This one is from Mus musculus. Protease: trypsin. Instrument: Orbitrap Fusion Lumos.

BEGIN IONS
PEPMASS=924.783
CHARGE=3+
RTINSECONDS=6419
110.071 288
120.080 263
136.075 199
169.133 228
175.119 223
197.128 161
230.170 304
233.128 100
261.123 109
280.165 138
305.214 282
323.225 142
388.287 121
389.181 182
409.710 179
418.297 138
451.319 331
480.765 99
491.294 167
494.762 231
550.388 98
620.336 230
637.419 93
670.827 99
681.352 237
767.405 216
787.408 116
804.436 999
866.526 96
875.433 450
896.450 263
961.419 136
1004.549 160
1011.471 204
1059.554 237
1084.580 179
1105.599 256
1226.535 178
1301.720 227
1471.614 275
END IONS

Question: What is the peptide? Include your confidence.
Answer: (+304.21)-WEFEDSEEDPVTSIPYQLQR
Confidence: 99%

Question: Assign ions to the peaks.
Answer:
175.119,y1
804.436,y6
1004.549,y8
1105.599,y9
1301.720,y11
491.294,b1
620.336,b2
767.405,b3
896.450,b4
1011.471,b5
1471.614,b9
787.408,y6-NH3
169.133,PV-CO internal
197.128,PV internal
233.128,PY-CO internal
261.123,PY internal
389.181,PYQ internal
120.080,imm F
136.075,imm Y
305.214,intact tag